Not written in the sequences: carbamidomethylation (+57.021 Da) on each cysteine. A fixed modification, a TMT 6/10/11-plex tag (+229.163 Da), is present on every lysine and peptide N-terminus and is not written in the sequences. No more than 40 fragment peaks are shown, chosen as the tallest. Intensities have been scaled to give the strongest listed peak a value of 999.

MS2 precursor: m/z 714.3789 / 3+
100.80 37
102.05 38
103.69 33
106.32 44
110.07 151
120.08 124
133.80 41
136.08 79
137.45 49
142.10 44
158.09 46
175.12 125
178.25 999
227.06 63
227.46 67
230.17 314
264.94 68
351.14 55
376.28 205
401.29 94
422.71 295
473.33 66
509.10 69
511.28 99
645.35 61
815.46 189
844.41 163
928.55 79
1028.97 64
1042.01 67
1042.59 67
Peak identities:
  175.12 y1 +R
  401.29 y3 +II
  645.35 y5 +ED
  815.46 y7 +GL
  928.55 y8 +L
  1042.59 y9 +N
  511.28 b3 +GHS
  844.41 b6 +FAD
  422.71 b6^2
  158.09 y1-NH3
  102.05 immonium E
  110.07 immonium H
  120.08 immonium F
  230.17 intact tag
ID: GHSFADPASNLGLEDIIR - 0.90
Chemical formula: C91[13C]4H150N25[15N]O30
Monoisotopic mass: 2140.1116 Da
Intensity explained: 47%
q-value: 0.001
Precursor neutral mass: 2140.115 Da

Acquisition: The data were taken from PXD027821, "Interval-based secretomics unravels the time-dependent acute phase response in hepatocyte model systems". The sample material stems from Homo sapiens. Proteins were proteolysed with trypsin. The measurements were made on Q Exactive.